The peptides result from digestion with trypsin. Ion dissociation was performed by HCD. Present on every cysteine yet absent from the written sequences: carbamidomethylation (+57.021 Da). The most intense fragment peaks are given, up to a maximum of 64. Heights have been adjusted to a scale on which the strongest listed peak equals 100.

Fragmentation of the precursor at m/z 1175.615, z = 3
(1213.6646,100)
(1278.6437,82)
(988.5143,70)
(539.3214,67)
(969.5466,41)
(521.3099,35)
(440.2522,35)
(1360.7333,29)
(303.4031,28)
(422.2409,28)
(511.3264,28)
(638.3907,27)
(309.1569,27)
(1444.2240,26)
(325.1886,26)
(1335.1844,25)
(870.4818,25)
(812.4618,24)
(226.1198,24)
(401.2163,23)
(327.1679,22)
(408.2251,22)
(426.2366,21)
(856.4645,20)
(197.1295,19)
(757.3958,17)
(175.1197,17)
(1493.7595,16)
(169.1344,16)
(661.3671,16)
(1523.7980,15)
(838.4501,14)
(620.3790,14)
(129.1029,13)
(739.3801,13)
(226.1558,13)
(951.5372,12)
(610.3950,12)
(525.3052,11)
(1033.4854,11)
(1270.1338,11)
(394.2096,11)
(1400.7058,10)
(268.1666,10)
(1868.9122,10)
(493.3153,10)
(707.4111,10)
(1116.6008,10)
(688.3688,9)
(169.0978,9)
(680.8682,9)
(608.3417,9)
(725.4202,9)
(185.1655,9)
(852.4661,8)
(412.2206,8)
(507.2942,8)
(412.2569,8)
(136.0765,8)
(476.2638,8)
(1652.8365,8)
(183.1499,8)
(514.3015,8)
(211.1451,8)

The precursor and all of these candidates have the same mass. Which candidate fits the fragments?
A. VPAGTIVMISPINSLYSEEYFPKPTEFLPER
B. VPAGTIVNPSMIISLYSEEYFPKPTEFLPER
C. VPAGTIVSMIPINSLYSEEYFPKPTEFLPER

Option C: VPAGTIVSMIPINSLYSEEYFPKPTEFLPER. Number of matched b and y ions: 22 for A, 20 for B and 26 for C.

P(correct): 98%
Fragment matches: 136.0765 is Imm-Y | 169.0978 is int(PA) | 169.1344 is a2 | 175.1197 is y1 | 183.1499 is int(IP-CO) | 197.1295 is b2 | 211.1451 is int(IP) | 226.1198 is int(PAG) | 226.1558 is int(PK) | 268.1666 is b3 | 325.1886 is b4 | 327.1679 is int(PAGT) | 401.2163 is y3 | 408.2251 is b5-H2O | 412.2206 is int(PINS) | 426.2366 is b5 | 440.2522 is int(PAGTI) | 511.3264 is a6 | 514.3015 is y4 | 521.3099 is b6-H2O | 525.3052 is int(PINSL) | 539.3214 is b6 | 610.3950 is a7 | 620.3790 is b7-H2O | 638.3907 is b7 | 661.3671 is y5 | 680.8682 is y11²⁺ | 688.3688 is int(PINSLY) | 707.4111 is b8-H2O | 725.4202 is b8 | 838.4501 is b9-H2O | 856.4645 is b9 | 951.5372 is b10-H2O | 969.5466 is b10 | 988.5143 is y8 | 1116.6008 is y9 | 1213.6646 is y10 | 1270.1338 is y21-NH3²⁺ | 1278.6437 is y21²⁺ | 1335.1844 is y22²⁺ | 1360.7333 is y11 | 1400.7058 is y23²⁺ | 1444.2240 is y24²⁺ | 1493.7595 is y25²⁺ | 1523.7980 is y12 | 1652.8365 is y13 | 1868.9122 is y15